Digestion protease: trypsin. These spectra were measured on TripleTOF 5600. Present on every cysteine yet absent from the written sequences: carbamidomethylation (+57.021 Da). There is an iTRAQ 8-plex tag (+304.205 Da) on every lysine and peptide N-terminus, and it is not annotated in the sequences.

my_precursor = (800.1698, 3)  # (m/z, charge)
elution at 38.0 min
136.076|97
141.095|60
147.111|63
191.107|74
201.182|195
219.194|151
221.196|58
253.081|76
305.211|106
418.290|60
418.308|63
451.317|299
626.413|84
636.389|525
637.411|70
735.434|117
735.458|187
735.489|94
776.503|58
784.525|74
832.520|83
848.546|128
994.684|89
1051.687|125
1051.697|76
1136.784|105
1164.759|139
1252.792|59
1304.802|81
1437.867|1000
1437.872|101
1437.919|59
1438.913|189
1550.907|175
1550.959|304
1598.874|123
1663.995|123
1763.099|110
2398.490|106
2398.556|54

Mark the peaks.
636.389 [y3] | 1550.959 [b12] | 451.317 [y1] | 735.458 [y4] | 1164.759 [b8] | 848.546 [y5] | 1763.099 [b14] | 305.211 [tag ion] | 2398.490 [precursor] | 1136.784 [a8] | 1437.872 [b11] | 994.684 [b6] | 626.413 [b9++] | 832.520 [b13++] | 1051.697 [b7] | 784.525 [b4] | 418.290 [b1]

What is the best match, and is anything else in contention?
LRPIPIGISADLLVGQK 99%